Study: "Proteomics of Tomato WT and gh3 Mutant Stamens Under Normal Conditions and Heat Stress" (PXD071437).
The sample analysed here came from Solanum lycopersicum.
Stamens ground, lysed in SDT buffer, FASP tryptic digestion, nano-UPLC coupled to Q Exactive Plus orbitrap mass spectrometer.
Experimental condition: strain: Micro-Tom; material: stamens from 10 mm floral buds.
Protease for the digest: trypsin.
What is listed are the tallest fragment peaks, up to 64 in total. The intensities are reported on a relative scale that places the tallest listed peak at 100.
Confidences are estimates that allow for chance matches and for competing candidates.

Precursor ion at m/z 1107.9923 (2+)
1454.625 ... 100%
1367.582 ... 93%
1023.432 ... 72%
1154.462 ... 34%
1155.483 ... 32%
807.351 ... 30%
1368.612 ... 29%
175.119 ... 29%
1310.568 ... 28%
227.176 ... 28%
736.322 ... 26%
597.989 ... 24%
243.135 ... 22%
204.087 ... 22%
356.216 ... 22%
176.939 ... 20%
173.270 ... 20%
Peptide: LLEEFESGGVMSEAC[Carbamidomethyl]QC[Carbamidomethyl]IR
Estimated confidence: 0.99
Theoretical neutral mass: 2213.9755 Da | Mass error: -2.5 ppm | Share of listed intensity explained: 77% | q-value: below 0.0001 | Source protein: MI domain-containing protein (A0A3Q7FR28) | Stretches of unproven order: E4-E6, G9-V10, S12-E13, C15-I18
Peak identities:
m/z 175.12: y1
m/z 736.32: y5
m/z 807.35: y6
m/z 1023.43: y8
m/z 1154.46: y9
m/z 1310.57: y11
m/z 1367.58: y12
m/z 1454.63: y13
m/z 227.18: b2
m/z 356.22: b3
m/z 243.14: internal-LE